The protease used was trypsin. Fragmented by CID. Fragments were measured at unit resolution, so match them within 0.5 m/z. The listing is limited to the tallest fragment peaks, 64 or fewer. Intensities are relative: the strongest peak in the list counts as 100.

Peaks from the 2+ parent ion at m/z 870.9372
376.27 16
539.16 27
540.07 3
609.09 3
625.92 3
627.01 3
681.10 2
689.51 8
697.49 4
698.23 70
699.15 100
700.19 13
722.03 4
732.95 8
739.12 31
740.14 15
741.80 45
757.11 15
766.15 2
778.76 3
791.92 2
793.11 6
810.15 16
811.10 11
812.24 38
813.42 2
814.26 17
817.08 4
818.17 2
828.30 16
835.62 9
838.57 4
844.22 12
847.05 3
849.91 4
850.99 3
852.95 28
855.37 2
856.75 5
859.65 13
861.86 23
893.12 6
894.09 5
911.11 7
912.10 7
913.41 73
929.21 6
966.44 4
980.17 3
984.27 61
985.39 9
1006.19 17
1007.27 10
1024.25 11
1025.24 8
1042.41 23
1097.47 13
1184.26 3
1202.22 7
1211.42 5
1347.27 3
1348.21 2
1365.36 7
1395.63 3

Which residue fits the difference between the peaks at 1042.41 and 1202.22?
The gap equals 159.81 and corresponds to cysteine (C) with carbamidomethylation, which has a residue mass of 160.03.

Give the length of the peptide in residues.
It contains 13 residues.

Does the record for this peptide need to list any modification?
Yes; carbamidomethylation on C11 and a TMT 6/10/11-plex tag on K13.

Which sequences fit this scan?
EESPSNLATLC(+57.02)YK(+229.16)
Chance of being right: 0.99

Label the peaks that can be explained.
376.27 (y1), 539.16 (y2), 699.15 (y3), 812.24 (y4), 913.41 (y5), 984.27 (y6), 1097.47 (y7), 1211.42 (y8), 1395.63 (y10), 698.23 (y10^2), 741.80 (y11^2), 757.11 (b7), 828.30 (b8), 929.21 (b9), 1042.41 (b10), 1202.22 (b11), 1365.36 (b12), 966.44 (y6-H2O), 739.12 (b7-H2O), 810.15 (b8-H2O), 911.11 (b9-H2O), 1024.25 (b10-H2O), 1184.26 (b11-H2O), 861.86 (precursor-H2O^2), 540.07 (y2+i), 700.19 (y3+i), 811.10 (b8-H2O+i), 813.42 (y4+i), 985.39 (y6+i), 1025.24 (b10-H2O+i)